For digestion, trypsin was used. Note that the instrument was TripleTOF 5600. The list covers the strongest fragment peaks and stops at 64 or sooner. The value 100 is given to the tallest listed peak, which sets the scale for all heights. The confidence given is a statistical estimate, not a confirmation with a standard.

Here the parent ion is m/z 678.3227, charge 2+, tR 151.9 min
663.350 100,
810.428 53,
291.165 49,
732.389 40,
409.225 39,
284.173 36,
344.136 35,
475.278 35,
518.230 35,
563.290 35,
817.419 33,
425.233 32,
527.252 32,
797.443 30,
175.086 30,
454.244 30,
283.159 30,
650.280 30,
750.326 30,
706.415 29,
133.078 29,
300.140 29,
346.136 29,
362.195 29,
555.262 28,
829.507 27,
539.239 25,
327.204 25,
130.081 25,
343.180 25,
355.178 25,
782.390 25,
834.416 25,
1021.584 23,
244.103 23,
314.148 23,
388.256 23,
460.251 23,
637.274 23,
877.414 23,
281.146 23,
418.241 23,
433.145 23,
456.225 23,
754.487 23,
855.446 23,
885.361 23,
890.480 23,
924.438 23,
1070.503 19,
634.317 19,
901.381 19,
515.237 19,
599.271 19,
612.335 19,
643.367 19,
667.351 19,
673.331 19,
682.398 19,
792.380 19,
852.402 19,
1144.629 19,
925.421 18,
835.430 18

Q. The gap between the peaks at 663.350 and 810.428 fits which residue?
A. The residue matching the gap of 147.078 is phenylalanine (F), residue mass 147.068.

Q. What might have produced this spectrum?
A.
1) MADDLFGMIASGK (98%)

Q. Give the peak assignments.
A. 291.165 is y3, 433.145 is b4, 475.278 is y5, 663.350 is y7, 750.326 is b7, 810.428 is y8

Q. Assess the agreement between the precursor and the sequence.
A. The m/z should be 678.3203 in theory, so the error is +3.5 ppm.

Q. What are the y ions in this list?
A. y3, y5, y7 and y8.

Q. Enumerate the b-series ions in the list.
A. b4 and b7.

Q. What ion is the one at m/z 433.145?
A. The signal at m/z 433.145 corresponds to b4, namely the first 4 residues (MADD), charge 1+.